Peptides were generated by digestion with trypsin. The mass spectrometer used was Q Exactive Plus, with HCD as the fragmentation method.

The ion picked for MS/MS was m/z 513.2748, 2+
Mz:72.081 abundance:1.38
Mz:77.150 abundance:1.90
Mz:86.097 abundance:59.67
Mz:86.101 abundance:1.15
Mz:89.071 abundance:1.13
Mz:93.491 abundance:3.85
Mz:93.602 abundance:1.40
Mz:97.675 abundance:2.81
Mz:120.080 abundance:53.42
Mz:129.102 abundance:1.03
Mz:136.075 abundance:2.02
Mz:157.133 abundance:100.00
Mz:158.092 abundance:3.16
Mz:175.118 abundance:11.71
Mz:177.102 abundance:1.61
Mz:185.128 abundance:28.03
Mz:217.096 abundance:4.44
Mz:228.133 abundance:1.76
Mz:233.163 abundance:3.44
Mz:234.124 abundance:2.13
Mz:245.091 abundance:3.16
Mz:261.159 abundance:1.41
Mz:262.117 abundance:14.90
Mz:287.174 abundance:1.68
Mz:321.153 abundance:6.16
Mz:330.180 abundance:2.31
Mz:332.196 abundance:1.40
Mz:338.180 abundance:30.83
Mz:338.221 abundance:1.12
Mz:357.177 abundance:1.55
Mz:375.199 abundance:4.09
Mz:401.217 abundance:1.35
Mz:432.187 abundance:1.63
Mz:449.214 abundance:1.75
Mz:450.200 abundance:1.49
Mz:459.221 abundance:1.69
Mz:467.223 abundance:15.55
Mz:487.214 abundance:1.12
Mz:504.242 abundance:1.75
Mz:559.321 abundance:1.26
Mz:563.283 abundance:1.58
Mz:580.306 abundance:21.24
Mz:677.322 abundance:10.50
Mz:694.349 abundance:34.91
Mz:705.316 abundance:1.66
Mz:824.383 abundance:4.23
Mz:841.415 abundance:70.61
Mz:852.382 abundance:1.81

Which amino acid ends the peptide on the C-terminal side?
R, arginine.

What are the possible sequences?
AIFNLEYR
Certainty: 99%
Alternatives: nothing close

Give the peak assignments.
y1 175.12
y2 338.18
y3 467.22
y4 580.31
y5 694.35
y6 841.42
b2 185.13
b3 332.20
b5 559.32
y1-NH3 158.09
y2-NH3 321.15
y3-H2O 449.21
y3-NH3 450.20
y4-NH3 563.28
y5-NH3 677.32
y6-NH3 824.38
a2 157.13
NL internal 228.13
IF-CO internal 233.16
FN-CO internal 234.12
IF internal 261.16
FN internal 262.12
NLE internal 357.18
IFN internal 375.20
FNLE internal 504.24
immonium L/I 86.10
immonium F 120.08
immonium Y 136.08

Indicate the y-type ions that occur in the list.
y1, y2, y3, y4, y5 and y6.

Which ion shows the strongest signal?
The ion a2 gives the peak at m/z 157.133; it corresponds to the first 2 residues (AI), charge 1+, minus CO.

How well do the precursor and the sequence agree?
The deviation from the calculated m/z of 513.2744 is +0.8 ppm.

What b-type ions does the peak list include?
b2, b3 and b5.